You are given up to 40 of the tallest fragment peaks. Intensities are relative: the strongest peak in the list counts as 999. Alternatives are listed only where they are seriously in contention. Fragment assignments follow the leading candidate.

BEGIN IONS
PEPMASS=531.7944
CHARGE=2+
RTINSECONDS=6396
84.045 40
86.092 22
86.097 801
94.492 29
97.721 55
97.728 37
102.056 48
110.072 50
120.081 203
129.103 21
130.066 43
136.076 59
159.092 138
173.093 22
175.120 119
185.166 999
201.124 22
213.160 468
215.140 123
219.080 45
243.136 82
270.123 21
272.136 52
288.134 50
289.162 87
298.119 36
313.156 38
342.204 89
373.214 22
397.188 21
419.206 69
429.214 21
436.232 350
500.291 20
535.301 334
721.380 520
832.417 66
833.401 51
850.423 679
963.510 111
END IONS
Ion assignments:
* 84.045 = imm E-H2O
* 86.097 = imm L/I
* 102.056 = imm E
* 120.081 = imm F
* 159.092 = imm W
* 175.120 = y1
* 185.166 = a2
* 213.160 = b2
* 215.140 = int LE-CO
* 243.136 = int LE
* 272.136 = y2-NH3
* 289.162 = y2
* 342.204 = b3
* 419.206 = y3-NH3
* 429.214 = int LEW
* 436.232 = y3
* 535.301 = y4
* 721.380 = y5
* 832.417 = y6-H2O
* 833.401 = y6-NH3
* 850.423 = y6
* 963.510 = y7
Top candidate: VLEWVFNR (almost certain)
Modifications: none; Chemical formula: C51H75N13O12; Theoretical neutral mass: 1061.5658 Da; Error: +7.9 ppm; Matched intensity: 90%; Species: Nematostella vectensis; Residues the ladder does not order: none

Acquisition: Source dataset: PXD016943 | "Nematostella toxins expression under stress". Taxonomy: Nematostella vectensis. Sample details: material: whole polyps (3 females pooled); strain: North Carolina population; treatment: control (20 °C, normal conditions). Protease: trypsin. Setup: Q Exactive, HCD.